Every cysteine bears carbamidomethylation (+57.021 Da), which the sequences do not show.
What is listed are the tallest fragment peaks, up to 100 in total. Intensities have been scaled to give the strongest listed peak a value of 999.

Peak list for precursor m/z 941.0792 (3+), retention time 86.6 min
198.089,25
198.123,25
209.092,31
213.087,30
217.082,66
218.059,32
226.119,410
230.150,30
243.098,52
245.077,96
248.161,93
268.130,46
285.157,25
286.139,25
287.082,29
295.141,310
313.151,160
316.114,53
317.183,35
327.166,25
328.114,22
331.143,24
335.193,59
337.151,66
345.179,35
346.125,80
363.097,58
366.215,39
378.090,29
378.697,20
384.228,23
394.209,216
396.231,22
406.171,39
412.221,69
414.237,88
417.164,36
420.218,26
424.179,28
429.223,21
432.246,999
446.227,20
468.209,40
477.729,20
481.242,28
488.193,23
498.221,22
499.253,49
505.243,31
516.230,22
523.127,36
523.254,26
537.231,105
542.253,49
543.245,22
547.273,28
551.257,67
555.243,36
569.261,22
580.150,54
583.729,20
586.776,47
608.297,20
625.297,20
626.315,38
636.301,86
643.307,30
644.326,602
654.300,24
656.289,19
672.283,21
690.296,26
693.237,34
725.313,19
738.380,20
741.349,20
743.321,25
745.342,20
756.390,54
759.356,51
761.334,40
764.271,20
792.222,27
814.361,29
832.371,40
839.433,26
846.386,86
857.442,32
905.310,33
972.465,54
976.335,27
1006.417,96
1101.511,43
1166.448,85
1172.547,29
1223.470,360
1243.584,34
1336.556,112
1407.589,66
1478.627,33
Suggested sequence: [Acetyl]-AEPQSVSSGLTDEAALGCCSDPDPSTK
P(correct): 99%
Monoisotopic mass: 2820.2066 Da
Precursor error: +3.3 ppm
Matched intensity: 73%
Backbone bonds with an ion: 17 of 26
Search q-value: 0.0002
Protein: Lactoylglutathione lyase (GLO1, A0ABI7ZTF7)
Residues: 2-28
Organism: Felis catus
Neutral mass: 2820.216 Da
Stretches of unproven order: A1-E2, P3-Q4, V6-S7, S8-E13, T26-K27
Ions assigned:
198.123: internal PQ-CO
213.087: internal DP
217.082: internal TD
218.059: internal GC
226.119: internal PQ
230.150: y2-H2O
243.098: b2
245.077: internal DE
248.161: y2
268.130: internal PST-H2O
286.139: internal PST
295.141: internal PQS-H2O
313.151: internal PQS
316.114: internal DEA
317.183: y3-H2O
328.114: internal DPD
331.143: internal LGC
335.193: y3
345.179: internal SSGL
346.125: internal TDE
363.097: internal CSD
378.090: internal GCC
412.221: internal PQSV
414.237: y4-H2O
417.164: internal TDEA
432.246: y4
468.209: b4
498.221: internal PDPST
499.253: internal PQSVS
523.127: internal CCSD
537.231: b5-H2O
547.273: y5
555.243: b5
583.729: y10^2+
626.315: y6-H2O
636.301: b6-H2O
644.326: y6
741.349: b7
759.356: y7
846.386: y8
1006.417: y9
1166.448: y10
1223.470: y11
1336.556: y12
1407.589: y13
1478.627: y14

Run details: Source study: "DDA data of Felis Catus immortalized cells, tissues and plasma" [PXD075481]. organism=Felis catus. Recorded for this sample: material: brain tissue; health: healthy. Digestion of the proteins employed trypsin. Data were collected with HCD fragmentation on Q Exactive HF.